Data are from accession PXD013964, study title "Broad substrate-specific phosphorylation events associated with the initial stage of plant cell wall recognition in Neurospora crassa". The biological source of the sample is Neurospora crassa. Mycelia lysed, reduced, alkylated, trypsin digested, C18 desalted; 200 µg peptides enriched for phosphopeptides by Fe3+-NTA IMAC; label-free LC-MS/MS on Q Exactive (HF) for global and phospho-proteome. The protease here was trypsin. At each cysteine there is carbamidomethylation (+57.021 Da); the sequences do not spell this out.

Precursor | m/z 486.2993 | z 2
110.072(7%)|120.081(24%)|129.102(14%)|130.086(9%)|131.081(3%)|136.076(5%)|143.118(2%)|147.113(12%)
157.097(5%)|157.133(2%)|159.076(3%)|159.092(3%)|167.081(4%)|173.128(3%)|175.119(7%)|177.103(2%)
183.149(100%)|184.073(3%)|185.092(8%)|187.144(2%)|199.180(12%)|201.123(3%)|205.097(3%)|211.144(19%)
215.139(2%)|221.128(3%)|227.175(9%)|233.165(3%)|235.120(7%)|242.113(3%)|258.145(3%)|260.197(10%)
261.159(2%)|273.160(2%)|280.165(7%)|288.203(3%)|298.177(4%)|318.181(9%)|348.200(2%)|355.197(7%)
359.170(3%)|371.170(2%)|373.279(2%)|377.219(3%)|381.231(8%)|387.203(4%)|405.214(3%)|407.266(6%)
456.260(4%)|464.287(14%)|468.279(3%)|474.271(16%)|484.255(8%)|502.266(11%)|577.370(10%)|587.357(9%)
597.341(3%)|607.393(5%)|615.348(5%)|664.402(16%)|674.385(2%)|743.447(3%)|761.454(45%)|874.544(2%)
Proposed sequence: PLPSLGFLK (confidence 99%)
PTMs: none | Molecular formula: C48H78N10O11 | Monoisotopic mass: 970.5852 Da | Error: -1.1 ppm | Intensity explained: 72% | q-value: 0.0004 | From protein: cAMP-dependent protein kinase (pkac-1, Q3Y3Z2) | Protein's organism: Neurospora crassa | Precursor neutral mass: 970.584 Da
Explained peaks:
- 120.081: imm F
- 129.102: y1-H2O
- 130.086: y1-NH3
- 147.113: y1
- 157.097: internal-PS-CO
- 167.081: internal-PS-H2O
- 173.128: internal-SL-CO
- 177.103: internal-GF-CO
- 183.149: a2
- 185.092: internal-PS
- 201.123: internal-SL
- 205.097: internal-GF
- 211.144: b2
- 233.165: internal-FL-CO
- 258.145: internal-SLG
- 260.197: y2
- 261.159: internal-FL
- 280.165: internal-LPS-H2O
- 298.177: internal-LPS
- 318.181: internal-LGF
- 355.197: internal-PSLG
- 377.219: b4-H2O
- 381.231: y7^2+
- 405.214: internal-SLGF
- 407.266: y3
- 464.287: y4
- 502.266: internal-PSLGF
- 577.370: y5
- 615.348: internal-PSLGFL
- 664.402: y6
- 743.447: y7-H2O
- 761.454: y7
- 874.544: y8